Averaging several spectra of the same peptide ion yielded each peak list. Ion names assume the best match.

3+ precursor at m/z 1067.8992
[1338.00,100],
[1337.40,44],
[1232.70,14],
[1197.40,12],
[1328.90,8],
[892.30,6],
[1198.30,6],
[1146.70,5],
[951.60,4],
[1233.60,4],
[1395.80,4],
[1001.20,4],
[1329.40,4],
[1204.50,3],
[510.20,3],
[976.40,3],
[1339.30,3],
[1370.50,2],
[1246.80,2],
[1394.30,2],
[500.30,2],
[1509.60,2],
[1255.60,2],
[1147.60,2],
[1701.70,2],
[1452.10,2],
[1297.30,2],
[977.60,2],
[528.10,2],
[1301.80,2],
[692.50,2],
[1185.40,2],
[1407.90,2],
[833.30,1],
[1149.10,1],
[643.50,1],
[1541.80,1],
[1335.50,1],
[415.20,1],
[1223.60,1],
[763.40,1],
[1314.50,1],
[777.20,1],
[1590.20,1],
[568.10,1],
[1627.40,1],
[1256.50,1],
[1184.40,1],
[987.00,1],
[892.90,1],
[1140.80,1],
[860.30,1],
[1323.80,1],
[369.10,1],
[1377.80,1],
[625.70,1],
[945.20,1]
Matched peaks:
a5+ 500.30
b5-H2O+ 510.20
y19++ 951.60
y10+ 976.40
y10+ isotope 977.60
y22++ 1146.70
y23++ 1197.40
y24++ 1232.70
b25-H2O++ 1246.80
y26-H2O++ 1328.90
y26++ 1338.00
y27++ 1394.30
Best match: LADDLPIATYQVSGEFAIIHAAAAAGVFELK
Chance of being right: 99%
Share of listed intensity explained: 55%
Cleavages seen: 7 of 30
Taxon: Schizosaccharomyces pombe

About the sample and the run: The specimen is from Schizosaccharomyces pombe. Precursors were fragmented using CID. The fragment scans are low resolution (about ±0.5 m/z).